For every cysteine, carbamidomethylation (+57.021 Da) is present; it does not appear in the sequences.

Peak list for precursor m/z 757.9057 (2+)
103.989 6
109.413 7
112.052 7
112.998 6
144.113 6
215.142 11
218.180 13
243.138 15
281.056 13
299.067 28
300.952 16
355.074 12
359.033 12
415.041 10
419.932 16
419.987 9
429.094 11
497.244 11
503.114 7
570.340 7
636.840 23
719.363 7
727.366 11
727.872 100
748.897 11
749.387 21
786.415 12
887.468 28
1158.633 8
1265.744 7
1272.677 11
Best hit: IENGTITSETGHKK 90%
PTMs: none
Formula: C63H107N19O24
Theoretical neutral mass: 1513.7736 Da
Mass error: +15.3 ppm
Share of listed intensity explained: 34%
Bonds covered: 5 of 13
Organism: Brochothrix thermosphacta
Residues the ladder does not order: I1-E2, G4-I6, S8-E9, T10-K14
Matched peaks: y8 (887.468), y12++ (636.840), prec-NH3++ (749.387), b2 (243.138), y7 (786.415), y12 (1272.677), a2 (215.142), b5-H2O (497.244), prec-H2O++ (748.897), y11 (1158.633), y5 (570.340)

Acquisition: Sample details: material: bacterial cells; medium: meat simulation medium; time: exponential growth phase. Digestion was done with trypsin. Data were collected with HCD fragmentation on Q Exactive HF-X.